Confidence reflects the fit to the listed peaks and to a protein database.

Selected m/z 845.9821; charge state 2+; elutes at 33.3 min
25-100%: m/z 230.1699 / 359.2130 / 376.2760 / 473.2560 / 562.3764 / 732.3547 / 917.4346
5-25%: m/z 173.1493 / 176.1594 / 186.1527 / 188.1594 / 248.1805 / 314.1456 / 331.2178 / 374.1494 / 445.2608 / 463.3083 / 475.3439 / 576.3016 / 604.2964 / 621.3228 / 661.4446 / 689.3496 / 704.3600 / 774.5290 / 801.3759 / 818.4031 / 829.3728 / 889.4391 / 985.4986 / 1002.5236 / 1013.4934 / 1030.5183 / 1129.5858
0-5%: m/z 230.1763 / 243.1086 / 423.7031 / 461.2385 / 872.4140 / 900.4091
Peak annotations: y1 (376.2760) | y2 (475.3439) | y3 (562.3764) | y4 (661.4446) | y5 (774.5290) | b1 (359.2130) | b2 (473.2560) | b3 (604.2964) | b4 (732.3547) | b6 (917.4346) | b7 (1030.5183) | b8 (1129.5858) | b5-NH3 (829.3728) | b6-NH3 (900.4091) | b7-NH3 (1013.4934) | a1 (331.2178) | a2 (445.2608) | a3 (576.3016) | a4 (704.3600) | a6 (889.4391) | a7 (1002.5236) | int(QN) (243.1086) | int(QNA) (314.1456) | int(NMQ) (374.1494) | cleaved tag (230.1699)
First choice: [TMT6plex]-ENMQNAIVSVK[TMT6plex]
Probability correct: 99%
Other contenders: none
PTMs: a TMT 6/10/11-plex tag on the N-terminus and a TMT 6/10/11-plex tag on K11 | Calculated monoisotopic mass: 1689.9489 Da | Error: +0.4 ppm | Backbone bonds with an ion: 9 of 10 | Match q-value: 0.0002 | Source protein: Inactive phospholipase C-like protein 1 (Plcl1, Q62688) | Residues: 903-913 | Species: Rattus norvegicus | Observed mass: 1689.950 Da | Residues whose order the peaks leave open: N5-A6

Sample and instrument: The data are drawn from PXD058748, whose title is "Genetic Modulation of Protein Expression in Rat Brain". Source species: Rattus norvegicus. Digestion was done with trypsin. Precursors were fragmented using HCD; instrument: Orbitrap Fusion.